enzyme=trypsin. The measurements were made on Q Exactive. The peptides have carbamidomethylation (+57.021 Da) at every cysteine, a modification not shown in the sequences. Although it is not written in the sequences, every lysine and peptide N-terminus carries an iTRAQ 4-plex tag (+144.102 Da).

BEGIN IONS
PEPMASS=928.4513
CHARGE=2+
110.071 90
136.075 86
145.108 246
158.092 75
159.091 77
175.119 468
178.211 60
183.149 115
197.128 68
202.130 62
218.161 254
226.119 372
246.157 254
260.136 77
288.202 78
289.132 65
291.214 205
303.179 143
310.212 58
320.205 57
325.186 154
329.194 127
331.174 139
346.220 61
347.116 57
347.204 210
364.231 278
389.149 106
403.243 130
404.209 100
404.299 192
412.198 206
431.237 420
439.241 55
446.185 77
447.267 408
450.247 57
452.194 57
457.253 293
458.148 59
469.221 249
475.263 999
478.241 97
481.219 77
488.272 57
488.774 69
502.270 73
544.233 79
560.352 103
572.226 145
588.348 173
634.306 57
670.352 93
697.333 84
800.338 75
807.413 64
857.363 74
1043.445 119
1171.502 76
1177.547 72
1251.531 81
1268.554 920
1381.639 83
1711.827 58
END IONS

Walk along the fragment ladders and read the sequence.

Since the precursor at m/z 928.4513 has charge 2+, its neutral mass is 1854.888 Da.

Stepping through the y ions from the C-terminus, beginning from water plus a proton (19.018):
y1 175.119: +156.101 = R
y3 469.221: +294.102 = tentatively F + M(+15.99), or M + Y, order unknown
y5 697.333: +228.112 = tentatively D + L/I, or E + V, or M + P, order unknown
y6 857.363: +160.030 = C(+57.02)
y7 1043.445: +186.082 = W
y8 1171.502: +128.057 = Q
y9 1268.554: +97.052 = P
y10 1381.639: +113.085 = L/I
How far from the last y ion to MH+? 474.26 = a gap (residues unknown)

Start at 1.007 (a proton) and follow the b series from the N-terminus:
b1 246.157: +245.150 = T with the terminal +144.10
b2 347.204: +101.047 = T
b3 475.263: +128.059 = Q
b4 588.348: +113.085 = L/I

So far the sequence reads TTQLPQWC(228.112 Da)(294.102 Da)R, with masses in place of the unread parts. L stands for leucine or isoleucine, which have the same mass.

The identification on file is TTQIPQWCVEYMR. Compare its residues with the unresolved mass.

228.112 = VE (calculated 228.111)
294.102 = YM (calculated 294.104)
Its calculated mass is 1854.888 Da, and the precursor gives 1854.888.

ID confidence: 99%
Interpreted peaks: 475.263 is b3; 1268.554 is y9; 175.119 is y1; 447.267 is a3; 226.119 is int. PQ; 457.253 is b3-H2O; 246.157 is b1; 218.161 is a1; 469.221 is y3; 145.108 is intact tag; 347.204 is b2; 412.198 is int. PQW; 588.348 is b4; 572.226 is int. PQWC; 329.194 is b2-H2O; 1043.445 is y7; 389.149 is int. CVE; 560.352 is a4; 136.075 is immonium Y; 697.333 is y5; 1381.639 is y10; 1251.531 is y9-NH3; 446.185 is int. WCV; 159.091 is immonium W; 1171.502 is y8; 158.092 is y1-NH3; 800.338 is int. PQWCVE; 857.363 is y6; 289.132 is y2-NH3; 347.116 is int. WC; 452.194 is y3-NH3